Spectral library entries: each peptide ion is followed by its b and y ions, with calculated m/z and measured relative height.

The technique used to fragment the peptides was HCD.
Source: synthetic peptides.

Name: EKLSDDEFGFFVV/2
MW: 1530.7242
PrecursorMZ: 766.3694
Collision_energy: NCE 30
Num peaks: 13
118.086 13 y1
217.155 70 y2
258.145 5 b2
371.229 8 b3
511.227 9 b9++
573.288 6 b5
584.761 9 b10++
688.315 10 b6
817.357 11 b7
964.426 13 b8
1021.447 41 b9
1168.516 100 b10
1315.584 64 b11

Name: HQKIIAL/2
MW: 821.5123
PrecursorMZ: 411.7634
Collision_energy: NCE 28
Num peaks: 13
132.102 63 y1
203.139 100 y2
254.156 12 b4++
266.125 50 b2
310.698 31 b5++
316.223 5 y3
346.216 33 b6++
394.220 23 b3
507.304 47 b4
557.402 12 y5
620.388 62 b5
685.461 14 y6
691.425 28 b6

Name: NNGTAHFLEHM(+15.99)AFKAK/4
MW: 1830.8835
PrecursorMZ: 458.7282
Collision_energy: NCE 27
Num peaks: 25
147.113 10 y1
218.150 11 y2
229.093 18 b2
283.486 3 y7+++
346.245 5 y3
356.197 14 y6++
413.218 7 y10+++
424.726 18 y7++
428.209 13 b8++
458.904 34 y11+++
482.583 79 y12+++
489.247 21 y8++
493.313 8 y4
516.266 22 y13+++
535.273 100 y14+++
545.789 21 y9++
562.600 24 b15+++
564.350 23 y5
573.287 34 y15+++
619.324 40 y10++
687.853 11 y11++
711.386 13 y6
723.372 12 y12++
773.895 2 y13++
802.406 4 y14++

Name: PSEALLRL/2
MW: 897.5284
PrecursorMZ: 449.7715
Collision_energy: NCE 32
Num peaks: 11
185.092 15 b2
288.203 4 y2
314.135 4 b3
384.224 1 b7++
385.172 4 b4
401.287 9 y3
498.256 1 b5
514.371 11 y4
585.408 29 y5
714.451 39 y6
801.483 100 y7

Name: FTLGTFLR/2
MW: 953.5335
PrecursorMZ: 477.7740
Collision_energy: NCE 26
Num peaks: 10
175.119 4 y1
249.123 30 b2
288.203 2 y2
353.716 4 y6++
419.229 1 b4
435.271 6 y3
536.319 9 y4
593.341 65 y5
706.425 100 y6
807.472 21 y7

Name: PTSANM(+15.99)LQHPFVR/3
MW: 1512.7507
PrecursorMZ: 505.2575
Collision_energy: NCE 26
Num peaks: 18
175.119 11 y1
199.108 24 b2
259.658 9 y4++
328.187 4 y5++
421.256 2 y3
448.759 4 y7++
498.732 9 b9++
518.309 59 y4
522.276 7 y8++
579.298 17 y9++
614.816 15 y10++
618.255 4 b6
655.367 33 y5
658.332 100 y11++
708.856 85 y12++
783.426 15 y6
859.398 4 b8
896.510 7 y7

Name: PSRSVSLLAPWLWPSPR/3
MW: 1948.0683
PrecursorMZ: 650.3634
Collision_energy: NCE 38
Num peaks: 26
175.119 12 y1
185.092 3 b2
228.632 1 y4++
272.172 18 y2
307.666 5 b6++
341.193 6 b3
359.204 6 y3
364.208 7 b7++
420.751 6 b8++
428.225 3 b4
456.257 100 y4
504.795 6 b10++
519.780 4 y8++
527.294 4 b5
614.326 17 b6
642.336 89 y5
654.377 2 b12++
727.410 58 b7
755.420 60 y6
840.494 44 b8
911.531 59 b9
941.499 29 y7
1038.552 67 y8
1109.589 6 y9
1194.663 6 b11
1307.747 3 b12

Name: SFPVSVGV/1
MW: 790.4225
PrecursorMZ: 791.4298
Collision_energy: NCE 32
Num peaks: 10
175.108 28 y2
235.108 23 b2
274.176 6 y3
332.160 23 b3
361.208 22 y4
431.229 36 b4
460.277 3 y5
518.261 26 b5
557.329 100 y6
617.329 14 b6

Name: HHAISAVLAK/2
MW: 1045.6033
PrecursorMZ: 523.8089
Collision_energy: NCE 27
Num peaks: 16
147.113 24 y1
218.150 19 y2
275.125 56 b2
331.234 7 y3
346.162 6 b3
358.696 7 b7++
415.238 2 b8++
455.279 100 y9++
588.372 6 y6
617.315 9 b6
701.456 11 y7
716.384 17 b7
772.493 78 y8
829.468 17 b8
900.505 11 b9
909.552 17 y9

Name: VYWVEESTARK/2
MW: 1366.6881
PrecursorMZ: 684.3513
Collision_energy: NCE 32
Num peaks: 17
147.113 1 y1
263.139 29 b2
303.214 1 y2
374.251 2 y3
410.712 3 y7++
449.218 29 b3
460.246 5 y8++
475.299 5 y4
548.287 3 b4
553.285 35 y9++
562.331 22 y5
634.817 15 y10++
691.373 32 y6
820.416 100 y7
919.484 77 y8
1105.564 61 y9
1268.627 5 y10

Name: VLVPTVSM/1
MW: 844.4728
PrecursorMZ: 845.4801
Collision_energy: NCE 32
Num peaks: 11
150.058 4 y1
213.160 34 b2
237.090 16 y2
312.228 11 b3
336.159 14 y3
409.281 1 b4
437.206 5 y4
510.329 12 b5
534.259 100 y5
609.397 3 b6
633.328 9 y6

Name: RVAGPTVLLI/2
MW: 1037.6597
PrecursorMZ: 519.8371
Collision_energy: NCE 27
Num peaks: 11
132.102 8 y1
245.186 25 y2
327.214 3 b3
341.206 14 b7++
358.270 2 y3
397.748 20 b8++
454.290 2 b9++
582.336 8 b6
681.404 82 b7
794.488 100 b8
907.572 19 b9

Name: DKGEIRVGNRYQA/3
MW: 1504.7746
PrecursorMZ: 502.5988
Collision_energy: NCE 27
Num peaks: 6
244.129 7 b2
430.193 2 b4
482.260 1 y8++
538.802 16 y9++
603.323 5 y10++
631.834 100 y11++